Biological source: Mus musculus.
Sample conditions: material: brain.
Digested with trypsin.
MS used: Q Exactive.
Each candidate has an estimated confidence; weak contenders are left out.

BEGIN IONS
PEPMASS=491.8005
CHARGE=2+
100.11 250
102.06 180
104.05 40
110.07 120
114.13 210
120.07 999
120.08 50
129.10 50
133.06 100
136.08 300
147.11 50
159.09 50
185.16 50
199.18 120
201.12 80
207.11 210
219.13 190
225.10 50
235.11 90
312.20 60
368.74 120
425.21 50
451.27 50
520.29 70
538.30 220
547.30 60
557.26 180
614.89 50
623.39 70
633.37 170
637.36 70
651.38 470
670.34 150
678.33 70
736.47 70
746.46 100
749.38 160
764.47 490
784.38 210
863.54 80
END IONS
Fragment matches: {"y1": 120.07, "y2": 219.13, "b4": 451.27, "b5": 538.30, "b6": 651.38, "b7": 764.47, "b8": 863.54, "y1-H2O": 102.06, "y2-H2O": 201.12, "b5-H2O": 520.29, "b6-H2O": 633.37, "b7-H2O": 746.46, "a2": 199.18, "a6": 623.39, "a7": 736.47, "int SH": 225.10, "int LSHS": 425.21, "immonium H": 110.07}
Hits: {"LLSHSLLVT": "99%"}
PTMs: none; Formula: C45H79N11O13; Monoisotopic mass: 981.5859 Da; Error: +0.6 ppm; Intensity explained: 58%; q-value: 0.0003; Source protein: Hemoglobin subunit alpha (HBA, P01966); Neutral mass: 981.586 Da; Peptide ends: one end was not made by the enzyme; Order not fixed by the main ion series: L1-H4